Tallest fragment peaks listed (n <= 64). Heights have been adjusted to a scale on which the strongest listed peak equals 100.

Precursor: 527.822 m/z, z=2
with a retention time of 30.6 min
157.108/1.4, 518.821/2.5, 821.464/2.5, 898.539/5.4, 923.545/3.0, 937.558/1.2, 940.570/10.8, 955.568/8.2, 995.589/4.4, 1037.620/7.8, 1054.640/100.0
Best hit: RPVSLREVV - 90%
Modified residues: none
Molecular formula: C46H83N15O13
Monoisotopic mass: 1053.6295 Da
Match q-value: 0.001
From protein: Sterile alpha motif domain-containing protein 1 (SAMD1, Q6SPF0)
Taxon: Homo sapiens
Observed mass: 1053.629 Da
Ion assignments:
ion	m/z
y8	898.539
b8	937.558
b7-NH3	821.464
parent-H2O++	518.821
parent	1054.640

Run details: Derived from Homo sapiens. Recorded for this sample: strain: C1R.B*07:02; material: B-lymphoblastoid cells; genotype: transfected with HLA-B*07:02; treatment: uninfected; extract: HLA class I peptides immunopurified with W6/32 antibody; fraction: pool 6. Digestion: none; peptides measured without protease treatment. Instrument | Q Exactive.